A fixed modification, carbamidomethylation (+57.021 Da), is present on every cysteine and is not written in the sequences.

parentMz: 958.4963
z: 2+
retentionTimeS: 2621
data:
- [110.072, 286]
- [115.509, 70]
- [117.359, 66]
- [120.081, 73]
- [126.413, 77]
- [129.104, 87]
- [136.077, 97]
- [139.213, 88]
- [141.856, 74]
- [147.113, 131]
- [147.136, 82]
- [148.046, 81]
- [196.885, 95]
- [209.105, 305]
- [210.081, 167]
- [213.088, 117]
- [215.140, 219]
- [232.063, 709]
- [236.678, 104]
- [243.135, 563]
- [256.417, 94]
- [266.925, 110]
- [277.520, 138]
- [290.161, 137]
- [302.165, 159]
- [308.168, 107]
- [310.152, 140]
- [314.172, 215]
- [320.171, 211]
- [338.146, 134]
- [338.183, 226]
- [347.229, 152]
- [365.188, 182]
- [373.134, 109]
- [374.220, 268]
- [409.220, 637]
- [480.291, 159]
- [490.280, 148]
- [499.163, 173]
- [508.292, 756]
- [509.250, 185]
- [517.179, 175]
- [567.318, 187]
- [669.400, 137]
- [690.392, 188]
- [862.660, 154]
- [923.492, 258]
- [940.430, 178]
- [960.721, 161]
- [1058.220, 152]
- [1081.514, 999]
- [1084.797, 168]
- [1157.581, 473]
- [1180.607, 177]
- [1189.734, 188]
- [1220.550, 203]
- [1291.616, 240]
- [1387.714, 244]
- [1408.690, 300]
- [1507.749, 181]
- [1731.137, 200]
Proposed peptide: (+42.01)-QHVTLDVTGGGSDVVVYK, 90%
Mods: acetylation on the N-terminus; Elemental formula: C84H134N22O29; Monoisotopic mass: 1914.9687 Da; Explained intensity: 14%; Stretches of unproven order: Q1-D6, V7-G9, G10-V14, V16-Y17
Identified fragments:
1408.690  b(14)
110.072  Imm-H
923.492  y(9)
1291.616  b(13)-H2O
1507.749  b(15)
1180.607  y(12)
147.113  y(1)
136.077  Imm-Y
129.104  y(1)-H2O

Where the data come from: Sample: Homo sapiens. The fragmentation method was HCD.